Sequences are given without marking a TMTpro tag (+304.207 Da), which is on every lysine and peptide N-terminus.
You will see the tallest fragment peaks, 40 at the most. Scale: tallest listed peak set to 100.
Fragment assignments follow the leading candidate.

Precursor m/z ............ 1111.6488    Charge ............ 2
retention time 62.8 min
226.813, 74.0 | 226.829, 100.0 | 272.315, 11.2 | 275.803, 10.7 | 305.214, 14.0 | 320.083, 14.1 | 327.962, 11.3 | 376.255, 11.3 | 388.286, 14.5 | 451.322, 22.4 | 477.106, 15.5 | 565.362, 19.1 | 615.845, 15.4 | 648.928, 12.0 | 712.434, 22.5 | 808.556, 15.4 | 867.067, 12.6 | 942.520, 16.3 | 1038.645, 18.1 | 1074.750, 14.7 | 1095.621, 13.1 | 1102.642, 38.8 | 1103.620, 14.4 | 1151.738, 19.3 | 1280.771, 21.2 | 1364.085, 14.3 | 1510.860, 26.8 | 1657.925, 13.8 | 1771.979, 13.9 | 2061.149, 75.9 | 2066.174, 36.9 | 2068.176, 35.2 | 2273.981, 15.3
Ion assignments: 305.21 is tag ion | 376.26 is b1 | 451.32 is y1 | 565.36 is y2 | 712.43 is y3 | 808.56 is b2 | 942.52 is y5 | 1038.65 is b4 | 1102.64 is precursor-H2O 2+ | 1151.74 is b5 | 1280.77 is b6 | 1510.86 is b8 | 1657.93 is b9 | 1771.98 is b10
Putative IDs:
1. AKTELETEFNK (confident, 99%)
Calculated monoisotopic mass: 2221.2776 Da | Precursor mass error: +2.5 ppm | Matched intensity: 35% | Protein match: OmpH protein (ompH, Q6MMX8) | Position in protein: 41-51

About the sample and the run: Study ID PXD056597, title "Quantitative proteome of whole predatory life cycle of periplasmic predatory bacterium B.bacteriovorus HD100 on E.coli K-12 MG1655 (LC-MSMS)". Material from Bdellovibrio bacteriovorus HD100 was analysed. The protein sample was treated with trypsin for digestion. Data acquired on Orbitrap Fusion Lumos.